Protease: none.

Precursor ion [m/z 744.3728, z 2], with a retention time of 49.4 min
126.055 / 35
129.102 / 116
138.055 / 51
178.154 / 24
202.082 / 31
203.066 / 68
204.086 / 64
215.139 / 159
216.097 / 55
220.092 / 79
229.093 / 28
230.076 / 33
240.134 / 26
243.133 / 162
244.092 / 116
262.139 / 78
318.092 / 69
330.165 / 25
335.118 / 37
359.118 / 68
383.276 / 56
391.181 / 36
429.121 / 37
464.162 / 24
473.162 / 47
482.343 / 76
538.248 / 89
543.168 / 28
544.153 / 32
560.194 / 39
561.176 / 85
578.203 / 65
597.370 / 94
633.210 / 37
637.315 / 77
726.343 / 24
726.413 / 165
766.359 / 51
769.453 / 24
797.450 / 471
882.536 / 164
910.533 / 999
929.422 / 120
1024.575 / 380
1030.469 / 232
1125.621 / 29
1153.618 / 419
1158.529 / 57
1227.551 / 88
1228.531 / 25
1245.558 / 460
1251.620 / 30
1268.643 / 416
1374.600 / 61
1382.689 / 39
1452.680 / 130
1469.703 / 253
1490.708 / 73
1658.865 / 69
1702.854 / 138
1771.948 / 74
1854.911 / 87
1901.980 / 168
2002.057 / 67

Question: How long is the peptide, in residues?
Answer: It has 13 residues.

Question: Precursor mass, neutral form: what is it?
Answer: With 1.00728 as the proton mass, (m/z − 1.00728) × 2 = 1486.731 Da.

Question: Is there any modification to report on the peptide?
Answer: No, nothing to report.

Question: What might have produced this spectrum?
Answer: RLIVDEAINEDNS, almost certain

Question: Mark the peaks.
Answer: y2-H2O at 202.082 | y2-NH3 at 203.066 | internal-NE-CO at 216.097 | y2 at 220.092 | internal-DN at 230.076 | internal-NE at 244.092 | y3-NH3 at 318.092 | y3 at 335.118 | internal-NED at 359.118 | b3 at 383.276 | y4 at 464.162 | internal-NEDN at 473.162 | b4 at 482.343 | y5-H2O at 560.194 | y5-NH3 at 561.176 | y5 at 578.203 | b5 at 597.370 | b6 at 726.413 | a7 at 769.453 | b7 at 797.450 | a8 at 882.536 | b8 at 910.533 | b9 at 1024.575 | a10 at 1125.621 | b10 at 1153.618 | b11-NH3 at 1251.620 | b11 at 1268.643 | b12 at 1382.689